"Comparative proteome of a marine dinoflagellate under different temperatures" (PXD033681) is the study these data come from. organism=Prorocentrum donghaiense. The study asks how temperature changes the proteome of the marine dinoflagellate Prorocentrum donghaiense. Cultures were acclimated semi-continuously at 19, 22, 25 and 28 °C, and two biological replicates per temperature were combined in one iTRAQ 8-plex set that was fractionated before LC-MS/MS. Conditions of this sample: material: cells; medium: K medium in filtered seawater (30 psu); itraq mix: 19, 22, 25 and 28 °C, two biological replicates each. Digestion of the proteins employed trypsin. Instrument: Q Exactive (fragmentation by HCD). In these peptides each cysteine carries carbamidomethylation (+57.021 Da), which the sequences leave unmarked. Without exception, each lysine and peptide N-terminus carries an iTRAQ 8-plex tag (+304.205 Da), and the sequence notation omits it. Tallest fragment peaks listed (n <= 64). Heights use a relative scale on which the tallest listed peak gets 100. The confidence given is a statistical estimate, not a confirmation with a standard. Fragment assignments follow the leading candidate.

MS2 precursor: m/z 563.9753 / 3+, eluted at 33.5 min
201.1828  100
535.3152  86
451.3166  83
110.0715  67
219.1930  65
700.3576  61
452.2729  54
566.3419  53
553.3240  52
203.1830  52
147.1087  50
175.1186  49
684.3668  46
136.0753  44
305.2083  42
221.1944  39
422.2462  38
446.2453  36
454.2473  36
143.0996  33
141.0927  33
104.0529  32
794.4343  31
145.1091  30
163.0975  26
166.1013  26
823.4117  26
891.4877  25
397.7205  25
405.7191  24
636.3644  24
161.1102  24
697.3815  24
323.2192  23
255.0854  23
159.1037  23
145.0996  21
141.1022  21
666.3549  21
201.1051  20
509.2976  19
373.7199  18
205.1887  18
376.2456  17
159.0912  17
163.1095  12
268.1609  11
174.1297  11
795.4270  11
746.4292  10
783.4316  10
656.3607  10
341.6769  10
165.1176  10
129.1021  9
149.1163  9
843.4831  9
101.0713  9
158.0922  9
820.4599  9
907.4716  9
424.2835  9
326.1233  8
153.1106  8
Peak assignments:
- y1 +K, 451.3166
- y2 +D, 566.3419
- y3 +M, 697.3815
- y4 +P, 794.4343
- y4(2+), 397.7205
- y5 +P, 891.4877
- y5(2+), 446.2453
- b1 +F, 452.2729
- b2 +T, 553.3240
- b3 +M(ox), 700.3576
- b2-H2O, 535.3152
- b3-CH4SO, 636.3644
- a1, 424.2835
- Imm-M, 104.0529
- tag ion, 305.2083
Proposed sequence: FTM(ox)VPPMDK
Reliability: 70%
Runners-up: FTMVP(ox)PMDK - 15%; FTMVPPM(ox)DK - 10%